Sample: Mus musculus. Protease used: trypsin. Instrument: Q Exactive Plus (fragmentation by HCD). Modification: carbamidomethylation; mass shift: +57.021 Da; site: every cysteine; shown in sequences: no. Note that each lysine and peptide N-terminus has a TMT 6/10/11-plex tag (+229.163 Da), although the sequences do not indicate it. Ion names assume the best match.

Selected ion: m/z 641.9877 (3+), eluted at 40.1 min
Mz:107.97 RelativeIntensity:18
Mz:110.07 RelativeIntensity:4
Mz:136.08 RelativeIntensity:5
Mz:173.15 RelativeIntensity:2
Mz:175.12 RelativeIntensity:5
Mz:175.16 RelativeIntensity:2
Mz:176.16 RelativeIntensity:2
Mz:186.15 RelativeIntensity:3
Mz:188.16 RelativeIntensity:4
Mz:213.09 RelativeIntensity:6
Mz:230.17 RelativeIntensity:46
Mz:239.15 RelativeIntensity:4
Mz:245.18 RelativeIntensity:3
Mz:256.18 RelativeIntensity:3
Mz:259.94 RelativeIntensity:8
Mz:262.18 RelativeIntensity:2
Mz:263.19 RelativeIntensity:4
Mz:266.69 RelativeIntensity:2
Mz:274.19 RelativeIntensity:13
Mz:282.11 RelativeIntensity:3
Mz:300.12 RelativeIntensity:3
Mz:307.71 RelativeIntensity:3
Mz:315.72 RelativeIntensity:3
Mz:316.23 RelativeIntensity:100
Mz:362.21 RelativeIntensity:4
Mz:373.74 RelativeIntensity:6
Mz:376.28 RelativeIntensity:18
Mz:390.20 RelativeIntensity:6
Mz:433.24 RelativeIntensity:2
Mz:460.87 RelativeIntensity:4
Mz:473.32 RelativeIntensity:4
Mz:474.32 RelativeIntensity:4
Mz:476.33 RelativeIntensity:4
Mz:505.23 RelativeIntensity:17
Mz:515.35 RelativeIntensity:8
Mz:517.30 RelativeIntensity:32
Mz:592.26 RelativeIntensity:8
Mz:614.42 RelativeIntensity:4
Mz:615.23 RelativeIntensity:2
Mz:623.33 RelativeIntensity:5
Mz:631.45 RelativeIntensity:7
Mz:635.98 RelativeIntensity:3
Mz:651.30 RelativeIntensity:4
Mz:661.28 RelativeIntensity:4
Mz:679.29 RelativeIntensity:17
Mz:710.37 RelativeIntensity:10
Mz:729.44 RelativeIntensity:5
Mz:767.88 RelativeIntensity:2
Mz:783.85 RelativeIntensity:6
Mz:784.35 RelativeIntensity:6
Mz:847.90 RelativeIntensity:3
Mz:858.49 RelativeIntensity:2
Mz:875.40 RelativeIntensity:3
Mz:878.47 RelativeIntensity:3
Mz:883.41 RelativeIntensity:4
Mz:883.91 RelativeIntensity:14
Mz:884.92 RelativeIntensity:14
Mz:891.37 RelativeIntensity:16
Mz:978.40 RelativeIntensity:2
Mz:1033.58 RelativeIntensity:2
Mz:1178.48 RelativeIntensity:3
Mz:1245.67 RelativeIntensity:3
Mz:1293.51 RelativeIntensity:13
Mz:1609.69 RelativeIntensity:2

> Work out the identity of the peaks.
| m/z | ion |
|---|---|
| 376.28 | y1+ +K |
| 266.69 | y2++ +R |
| 631.45 | y3+ +V |
| 316.23 | y3++ |
| 373.74 | y4++ +D |
| 1033.58 | y7+ +SAE |
| 517.30 | y7++ |
| 1245.67 | y9+ +PD |
| 623.33 | y9++ |
| 710.37 | y11++ +SS |
| 767.88 | y12++ +D |
| 390.20 | b1+ +C |
| 505.23 | b2+ +D |
| 592.26 | b3+ +S |
| 679.29 | b4+ +S |
| 891.37 | b6+ +PD |
| 978.40 | b7+ +S |
| 1178.48 | b9+ +AE |
| 1293.51 | b10+ +D |
| 515.35 | y2-NH3+ |
| 614.42 | y3-NH3+ |
| 307.71 | y3-NH3++ |
| 729.44 | y4-NH3+ |
| 858.49 | y5-NH3+ |
| 661.28 | b4-H2O+ |
| 362.21 | a1+ |
| 651.30 | a4+ |
| 635.98 | precursor-H2O+++ |
| 213.09 | int. PD |
| 256.18 | int. VR |
| 282.11 | int. SPD-H2O |
| 300.12 | int. SPD |
| 615.23 | int. PDSAED |
| 230.17 | tag ion |

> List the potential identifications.
* CDSSPDSAEDVRK (confidence 99%)